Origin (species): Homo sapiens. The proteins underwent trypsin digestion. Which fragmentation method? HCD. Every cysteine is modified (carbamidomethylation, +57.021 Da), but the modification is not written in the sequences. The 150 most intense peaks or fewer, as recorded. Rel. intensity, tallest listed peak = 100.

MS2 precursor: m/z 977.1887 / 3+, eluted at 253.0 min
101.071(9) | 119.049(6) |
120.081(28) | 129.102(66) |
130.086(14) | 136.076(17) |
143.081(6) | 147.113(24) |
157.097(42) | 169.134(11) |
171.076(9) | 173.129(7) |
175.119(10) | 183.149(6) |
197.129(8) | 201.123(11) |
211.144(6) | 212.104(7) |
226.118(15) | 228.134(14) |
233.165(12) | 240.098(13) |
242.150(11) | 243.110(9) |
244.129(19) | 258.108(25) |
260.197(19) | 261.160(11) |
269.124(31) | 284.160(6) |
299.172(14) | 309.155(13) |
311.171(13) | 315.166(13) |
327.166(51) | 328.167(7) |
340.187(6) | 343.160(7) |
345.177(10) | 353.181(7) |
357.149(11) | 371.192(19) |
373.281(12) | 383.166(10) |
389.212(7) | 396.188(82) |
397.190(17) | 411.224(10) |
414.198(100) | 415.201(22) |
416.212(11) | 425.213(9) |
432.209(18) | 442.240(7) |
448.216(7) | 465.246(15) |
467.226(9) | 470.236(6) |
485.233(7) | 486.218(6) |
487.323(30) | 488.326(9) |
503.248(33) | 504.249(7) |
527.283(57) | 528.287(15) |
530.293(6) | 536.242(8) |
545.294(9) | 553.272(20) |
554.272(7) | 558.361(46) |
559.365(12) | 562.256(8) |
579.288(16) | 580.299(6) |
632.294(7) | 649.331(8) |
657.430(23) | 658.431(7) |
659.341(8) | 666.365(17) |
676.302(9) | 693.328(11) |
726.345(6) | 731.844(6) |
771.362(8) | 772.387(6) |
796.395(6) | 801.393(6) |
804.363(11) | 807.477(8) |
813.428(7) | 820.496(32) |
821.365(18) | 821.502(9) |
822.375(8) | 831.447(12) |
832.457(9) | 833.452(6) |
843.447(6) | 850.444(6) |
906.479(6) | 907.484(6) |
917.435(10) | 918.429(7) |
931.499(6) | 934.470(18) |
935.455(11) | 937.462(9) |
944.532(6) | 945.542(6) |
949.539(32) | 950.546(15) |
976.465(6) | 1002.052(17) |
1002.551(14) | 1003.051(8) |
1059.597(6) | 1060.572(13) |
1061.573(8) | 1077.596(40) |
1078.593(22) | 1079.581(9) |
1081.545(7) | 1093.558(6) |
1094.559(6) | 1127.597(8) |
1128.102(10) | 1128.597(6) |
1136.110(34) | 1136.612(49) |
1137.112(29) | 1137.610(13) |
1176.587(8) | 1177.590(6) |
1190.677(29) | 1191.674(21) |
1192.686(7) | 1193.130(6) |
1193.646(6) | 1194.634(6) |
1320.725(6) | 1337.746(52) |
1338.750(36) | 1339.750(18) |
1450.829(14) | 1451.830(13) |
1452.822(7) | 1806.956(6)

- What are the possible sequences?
  [Carbamyl]-ISTSLNPGNPVNNQIFLQEYVANLLK (99%)

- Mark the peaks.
  147.113  y1 +K
260.197  y2 +L
373.281  y3 +L
487.323  y4 +N
558.361  y5 +A
657.430  y6 +V
820.496  y7 +Y
949.539  y8 +E
1077.596  y9 +Q
1190.677  y10 +L
1337.746  y11 +F
1450.829  y12 +I
1002.052  y17^2
1136.110  y20^2 +PGN
1193.130  y21^2 +N
157.097  b1 +[Carbamyl]-I
244.129  b2 +S
345.177  b3 +T
432.209  b4 +S
545.294  b5 +L
659.341  b6 +N
130.086  y1-17
1060.572  y9-17
530.293  y9-18^2
1320.725  y11-17
1127.597  y20-17^2
226.118  b2-18
327.166  b3-18
414.198  b4-18
527.283  b5-18
129.102  a1
169.134  int PV-28
173.129  int SL-28
197.129  int PV
201.123  int SL
212.104  int NP
228.134  int LN
233.165  int IF-28
240.098  int QE-18
242.150  int QI
243.110  int NQ
258.108  int QE
261.160  int IF
269.124  int NPG
299.172  int ANL
311.171  int NPV
315.166  int SLN
353.181  int LQE-18
357.149  int NNQ
371.192  int LQE
383.166  int NPGN
416.212  int TSLN
425.213  int NPVN
448.216  int YVAN
465.246  int PGNPV
470.236  int NNQI
553.272  int PVNNQ
579.288  int PGNPVN
101.071  Imm-Q
120.081  Imm-F
136.076  Imm-Y
328.167  b3-18+i
415.201  b4-18+i
488.326  y4+i
528.287  b5-18+i
554.272  int PVNNQ+i
559.365  y5+i
658.431  y6+i
821.502  y7+i
950.546  y8+i
1002.551  y17^2+i
1003.051  y17^2+2i
1061.573  y9-17+i
1078.593  y9+i
1128.102  y20-17^2+i
1128.597  y20-17^2+2i
1136.612  y20^2+i
1137.112  y20^2+2i
1137.610  y20^2+3i
1191.674  y10+i
1192.686  y10+2i
1338.750  y11+i
1339.750  y11+2i
1451.830  y12+i
1452.822  y12+2i

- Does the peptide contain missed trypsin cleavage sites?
  No missed cleavages.